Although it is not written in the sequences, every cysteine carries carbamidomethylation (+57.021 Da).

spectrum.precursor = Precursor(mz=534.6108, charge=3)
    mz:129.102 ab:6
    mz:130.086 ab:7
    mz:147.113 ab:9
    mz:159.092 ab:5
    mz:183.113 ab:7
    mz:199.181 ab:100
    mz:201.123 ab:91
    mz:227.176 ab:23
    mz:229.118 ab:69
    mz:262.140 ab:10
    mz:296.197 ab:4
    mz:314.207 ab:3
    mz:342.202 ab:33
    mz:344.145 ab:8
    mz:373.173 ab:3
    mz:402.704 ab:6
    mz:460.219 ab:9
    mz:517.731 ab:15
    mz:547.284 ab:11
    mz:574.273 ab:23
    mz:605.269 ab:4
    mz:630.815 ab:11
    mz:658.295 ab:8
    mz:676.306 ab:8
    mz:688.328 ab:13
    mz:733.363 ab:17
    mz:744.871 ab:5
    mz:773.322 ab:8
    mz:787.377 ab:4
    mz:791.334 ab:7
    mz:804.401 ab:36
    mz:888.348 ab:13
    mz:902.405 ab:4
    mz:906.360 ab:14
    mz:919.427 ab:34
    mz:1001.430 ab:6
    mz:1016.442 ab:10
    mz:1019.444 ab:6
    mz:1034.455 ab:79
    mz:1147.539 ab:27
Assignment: ILDLIDDAWREDK
Confidence in the match: secure
Mods: none
Mass error: +0.6 ppm
Backbone bonds with an ion: 11 of 12
Precursor neutral mass: 1600.811 Da
Order taken from the database: R10-E11
Peaks accounted for: 199.181 is a2+; 201.123 is internal LD-CO; 1034.455 is y8+; 229.118 is internal LD; 804.401 is y6+; 919.427 is y7+; 342.202 is b3+; 1147.539 is y9+; 227.176 is b2+; 574.273 is y9++; 733.363 is y5+; 517.731 is y8++; 688.328 is y11++; 547.284 is y4+; 630.815 is y10++; 262.140 is y2+; 1016.442 is y8-H2O+; 460.219 is y7++; 147.113 is y1+; 344.145 is internal IDD; 130.086 is y1-NH3+; 402.704 is y6++; 129.102 is y1-H2O+; 744.871 is y12++; 159.092 is imm W; 902.405 is y7-NH3+; 787.377 is y6-NH3+; 373.173 is y3-H2O+; 314.207 is a3+

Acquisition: The fragmentation method was HCD. Sample: chemically synthesised peptides.